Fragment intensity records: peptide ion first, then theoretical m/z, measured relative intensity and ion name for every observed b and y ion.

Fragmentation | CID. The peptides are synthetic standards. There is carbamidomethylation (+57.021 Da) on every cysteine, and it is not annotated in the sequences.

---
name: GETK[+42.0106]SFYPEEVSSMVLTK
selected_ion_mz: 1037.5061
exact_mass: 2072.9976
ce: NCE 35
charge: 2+
peaks:
  361.245: 0.04  # y3
  458.225: 0.01  # b4
  460.313: 0.03  # y4
  497.268: 0.01  # y9 2+
  541.245: 0.01  # b9 2+
  545.257: 0.02  # b5
  591.353: 0.01  # y5
  678.385: 0.04  # y6
  692.325: 0.06  # b6
  765.417: 0.10  # y7
  808.897: 0.01  # y14 2+
  855.388: 0.19  # b7
  857.387: 0.02  # b15 2+
  864.486: 0.04  # y8
  893.950: 0.03  # y15 2+
  944.474: 0.10  # y16 2+
  952.441: 0.02  # b8
  964.453: 0.05  # b17 2+
  993.529: 0.07  # y9
  1008.995: 0.02  # y17 2+
  1122.571: 0.03  # y10
  1210.526: 0.02  # b10
  1219.624: 1.00  # y11
  1309.595: 0.03  # b11
  1382.687: 0.45  # y12
  1396.627: 0.02  # b12
  1529.756: 0.11  # y13
  1614.699: 0.01  # b14
  1616.788: 0.13  # y14
  1713.768: 0.04  # b15
  1826.852: 0.02  # b16
  1927.899: 0.02  # b17

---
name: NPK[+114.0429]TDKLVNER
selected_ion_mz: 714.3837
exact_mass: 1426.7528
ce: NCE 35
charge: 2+
peaks:
  304.162: 0.03  # y2
  315.682: 0.01  # y5 2+
  379.730: 0.01  # y6 2+
  399.709: 0.01  # b6 2+
  418.204: 0.11  # y3
  437.243: 0.09  # y7 2+
  454.241: 0.10  # b3
  456.251: 0.02  # b7 2+
  487.767: 0.03  # y8 2+
  517.273: 0.13  # y4
  555.289: 0.08  # b4
  562.807: 0.03  # b9 2+
  608.836: 0.55  # y9 2+
  627.328: 0.06  # b10 2+
  630.357: 0.18  # y5
  657.362: 1.00  # y10 2+
  670.315: 0.20  # b5
  758.452: 0.34  # y6
  798.410: 0.02  # b6
  873.479: 0.17  # y7
  911.495: 0.07  # b7
  974.527: 0.37  # y8
  1010.563: 0.09  # b8
  1124.606: 0.02  # b9
  1216.664: 0.03  # y9
  1253.648: 0.09  # b10

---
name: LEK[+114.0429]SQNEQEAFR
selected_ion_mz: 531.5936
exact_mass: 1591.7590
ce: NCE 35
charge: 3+
peaks:
  175.119: 0.06  # y1
  197.116: 0.02  # y3 2+
  243.134: 0.19  # b2
  261.637: 0.02  # y4 2+
  286.656: 0.01  # b4 2+
  322.187: 0.15  # y2
  325.666: 0.09  # y5 2+
  350.685: 0.03  # b5 2+
  390.188: 0.12  # y6 2+
  393.224: 0.42  # y3
  407.706: 0.13  # b6 2+
  447.209: 0.22  # y7 2+
  472.228: 0.55  # b7 2+
  485.272: 0.15  # b3
  511.239: 0.32  # y8 2+
  522.267: 1.00  # y4
  536.257: 0.01  # b8 2+
  554.755: 0.10  # y9 2+
  572.304: 0.09  # b4
  600.778: 0.24  # b9 2+
  636.297: 0.09  # b10 2+
  650.326: 0.63  # y5
  675.823: 0.90  # y10 2+
  700.362: 0.16  # b5
  709.831: 0.05  # b11 2+
  740.345: 0.24  # y11 2+
  779.368: 0.12  # y6
  814.405: 0.06  # b6
  893.411: 0.06  # y7
  943.448: 0.02  # b7

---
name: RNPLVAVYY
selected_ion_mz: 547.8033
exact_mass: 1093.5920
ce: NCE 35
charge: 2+
peaks:
  182.081: 0.08  # y1
  271.151: 0.02  # b2
  326.200: 0.02  # b6 2+
  345.145: 0.68  # y2
  375.735: 0.52  # b7 2+
  444.213: 0.09  # y3
  457.266: 1.00  # b8 2+
  481.288: 0.03  # b4
  515.250: 0.13  # y4
  580.357: 0.16  # b5
  614.318: 0.02  # y5
  651.394: 0.11  # b6
  750.462: 0.96  # b7
  824.455: 0.02  # y7
  913.525: 0.21  # b8

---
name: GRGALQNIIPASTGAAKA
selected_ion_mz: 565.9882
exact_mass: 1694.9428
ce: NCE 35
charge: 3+
peaks:
  218.150: 0.01  # y2
  349.191: 0.02  # b7 2+
  387.211: 0.47  # y9 2+
  405.733: 0.27  # b8 2+
  417.246: 0.01  # y5
  443.753: 0.09  # y10 2+
  462.275: 1.00  # b9 2+
  510.801: 0.02  # b10 2+
  546.320: 0.03  # b11 2+
  583.331: 0.03  # b6
  589.836: 0.01  # b12 2+
  605.325: 0.02  # y7
  640.359: 0.03  # b13 2+
  697.374: 0.03  # b7
  704.389: 0.03  # b15 2+
  739.907: 0.09  # b16 2+
  773.415: 0.96  # y9
  803.955: 0.09  # b17 2+
  810.458: 0.12  # b8
  886.499: 0.11  # y10
  923.542: 0.17  # b9

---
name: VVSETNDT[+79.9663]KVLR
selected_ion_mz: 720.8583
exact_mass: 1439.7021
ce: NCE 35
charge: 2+
peaks:
  286.176: 0.06  # b3
  288.203: 0.21  # y2
  387.271: 0.25  # y3
  406.207: 0.03  # y6 2+
  415.219: 0.03  # b4
  513.753: 0.27  # y8 2+
  515.366: 0.38  # y4
  516.266: 0.13  # b5
  527.726: 0.04  # b9 2+
  577.260: 0.08  # b10 2+
  578.274: 0.06  # y9 2+
  621.790: 1.00  # y10 2+
  630.309: 0.13  # b6
  633.802: 0.03  # b11 2+
  671.324: 0.63  # y11 2+
  696.380: 0.16  # y5
  745.336: 0.06  # b7
  811.407: 0.08  # y6
  925.450: 0.18  # y7
  926.350: 0.07  # b8
  1026.498: 0.23  # y8
  1054.445: 0.04  # b9
  1153.514: 0.13  # b10
  1155.541: 0.03  # y9
  1242.573: 0.22  # y10
  1266.598: 0.24  # b11